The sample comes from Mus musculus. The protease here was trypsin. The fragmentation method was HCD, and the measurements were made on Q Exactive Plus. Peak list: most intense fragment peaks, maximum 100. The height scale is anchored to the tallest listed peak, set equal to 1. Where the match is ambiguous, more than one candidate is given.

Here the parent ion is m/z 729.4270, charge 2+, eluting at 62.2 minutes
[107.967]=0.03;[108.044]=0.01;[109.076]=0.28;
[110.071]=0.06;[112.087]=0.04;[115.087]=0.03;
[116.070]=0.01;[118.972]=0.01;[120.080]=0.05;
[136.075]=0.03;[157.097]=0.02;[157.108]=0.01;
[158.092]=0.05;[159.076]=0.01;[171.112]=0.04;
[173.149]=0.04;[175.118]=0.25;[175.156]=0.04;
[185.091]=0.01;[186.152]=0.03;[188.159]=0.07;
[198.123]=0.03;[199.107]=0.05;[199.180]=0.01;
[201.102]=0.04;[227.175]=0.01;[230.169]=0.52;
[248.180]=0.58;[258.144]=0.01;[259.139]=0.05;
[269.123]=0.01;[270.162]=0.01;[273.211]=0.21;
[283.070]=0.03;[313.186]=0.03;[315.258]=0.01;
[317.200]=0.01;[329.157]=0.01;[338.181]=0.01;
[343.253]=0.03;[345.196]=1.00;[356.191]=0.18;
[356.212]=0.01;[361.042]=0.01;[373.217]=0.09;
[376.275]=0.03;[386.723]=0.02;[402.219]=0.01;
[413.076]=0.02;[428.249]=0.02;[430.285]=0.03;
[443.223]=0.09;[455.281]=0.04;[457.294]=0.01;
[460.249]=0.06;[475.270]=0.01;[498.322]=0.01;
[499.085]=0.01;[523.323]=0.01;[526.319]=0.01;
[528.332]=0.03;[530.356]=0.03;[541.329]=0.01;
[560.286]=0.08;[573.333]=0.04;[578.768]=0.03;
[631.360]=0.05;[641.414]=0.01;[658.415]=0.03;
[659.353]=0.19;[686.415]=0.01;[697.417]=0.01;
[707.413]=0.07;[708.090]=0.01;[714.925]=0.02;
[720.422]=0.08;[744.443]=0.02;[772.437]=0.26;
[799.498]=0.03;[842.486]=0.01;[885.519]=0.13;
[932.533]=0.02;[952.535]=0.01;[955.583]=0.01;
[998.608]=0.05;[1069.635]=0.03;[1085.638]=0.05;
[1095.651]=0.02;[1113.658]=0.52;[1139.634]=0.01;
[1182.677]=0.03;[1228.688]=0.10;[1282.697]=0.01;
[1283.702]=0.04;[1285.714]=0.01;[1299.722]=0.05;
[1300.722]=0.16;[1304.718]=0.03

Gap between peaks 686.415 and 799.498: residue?
They sit 113.083 apart, and that matches leucine or isoleucine (L/I) (residue mass 113.084).

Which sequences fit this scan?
{"[TMT6plex]-N[Deamidated]GTGVLILSPTR": "high"}

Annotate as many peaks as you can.
| m/z | ion |
|---|---|
| 112.087 | imm(R-NH3) |
| 157.097 | int GV |
| 157.108 | y1-H2O |
| 158.092 | y1-NH3 |
| 159.076 | int GT |
| 171.112 | int PT-CO |
| 175.118 | y1 |
| 185.091 | int SP |
| 199.107 | int PT |
| 199.180 | int LI-CO |
| 227.175 | int LI |
| 230.169 | intact tag |
| 258.144 | int TGV |
| 259.139 | y2-NH3 |
| 317.200 | a1 |
| 345.196 | b1 |
| 356.191 | y3-NH3 |
| 373.217 | y3 |
| 402.219 | b2 |
| 443.223 | y4-NH3 |
| 460.249 | y4 |
| 475.270 | a3 |
| 560.286 | b4 |
| 573.333 | y5 |
| 631.360 | a5 |
| 659.353 | b5 |
| 686.415 | y6 |
| 720.422 | prec-H2O 2+ |
| 744.443 | a6 |
| 772.437 | b6 |
| 799.498 | y7 |
| 885.519 | b7 |
| 955.583 | y9 |
| 998.608 | b8 |
| 1085.638 | b9 |
| 1095.651 | y11-H2O |
| 1113.658 | y11 |
| 1182.677 | b10 |

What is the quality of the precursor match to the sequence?
Since the calculated m/z is 729.4299, the error works out to -4.0 ppm.